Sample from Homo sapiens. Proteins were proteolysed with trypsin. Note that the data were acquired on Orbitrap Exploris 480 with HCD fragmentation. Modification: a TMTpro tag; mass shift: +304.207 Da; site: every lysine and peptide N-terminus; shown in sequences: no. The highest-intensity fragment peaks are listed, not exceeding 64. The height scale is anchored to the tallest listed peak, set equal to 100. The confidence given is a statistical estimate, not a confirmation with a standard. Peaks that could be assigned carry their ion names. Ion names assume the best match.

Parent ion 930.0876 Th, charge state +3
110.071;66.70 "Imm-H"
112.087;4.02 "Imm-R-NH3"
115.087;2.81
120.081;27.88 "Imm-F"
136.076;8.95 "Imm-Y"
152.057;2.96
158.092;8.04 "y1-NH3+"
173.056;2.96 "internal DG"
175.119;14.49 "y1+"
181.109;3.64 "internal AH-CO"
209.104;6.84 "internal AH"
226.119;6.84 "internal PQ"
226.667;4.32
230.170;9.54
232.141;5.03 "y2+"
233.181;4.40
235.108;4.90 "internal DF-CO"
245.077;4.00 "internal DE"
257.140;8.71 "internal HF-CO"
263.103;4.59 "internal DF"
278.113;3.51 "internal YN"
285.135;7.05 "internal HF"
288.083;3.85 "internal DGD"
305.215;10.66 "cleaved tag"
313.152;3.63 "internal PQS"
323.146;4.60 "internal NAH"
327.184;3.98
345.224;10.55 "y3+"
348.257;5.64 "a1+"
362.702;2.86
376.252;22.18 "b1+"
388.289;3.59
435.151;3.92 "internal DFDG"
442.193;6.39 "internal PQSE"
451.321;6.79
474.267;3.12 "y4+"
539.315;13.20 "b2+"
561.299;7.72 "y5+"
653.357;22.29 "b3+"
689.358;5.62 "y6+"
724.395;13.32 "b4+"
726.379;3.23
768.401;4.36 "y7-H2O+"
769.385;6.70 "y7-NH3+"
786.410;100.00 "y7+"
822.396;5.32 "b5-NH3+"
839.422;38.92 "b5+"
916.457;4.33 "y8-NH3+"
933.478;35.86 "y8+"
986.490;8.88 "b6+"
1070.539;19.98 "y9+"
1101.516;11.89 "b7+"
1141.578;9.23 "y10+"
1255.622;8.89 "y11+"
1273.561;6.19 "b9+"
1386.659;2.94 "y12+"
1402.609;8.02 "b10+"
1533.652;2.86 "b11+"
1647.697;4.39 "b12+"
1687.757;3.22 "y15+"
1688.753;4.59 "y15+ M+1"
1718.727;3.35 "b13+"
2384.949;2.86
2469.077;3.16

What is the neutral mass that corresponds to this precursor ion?
2787.241 Da; that is (m/z − 1.00728) times 3.

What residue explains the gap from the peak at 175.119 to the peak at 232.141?
Measured gap 57.022 versus residue mass 57.021: a match to glycine (G).

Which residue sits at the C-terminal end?
Arginine, i.e. R.

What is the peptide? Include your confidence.
1. AYNADFDGDEMNAHFPQSELGR (99%)

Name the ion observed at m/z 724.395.
The annotation at m/z 724.395 is b4+, which stands for the first 4 residues (AYNA), charge 1+.

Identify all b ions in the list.
b1, b2, b3, b4, b5, b6, b7, b9, b10, b11, b12 and b13.

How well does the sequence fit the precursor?
Against the calculated m/z of 930.0913, the error is -3.9 ppm.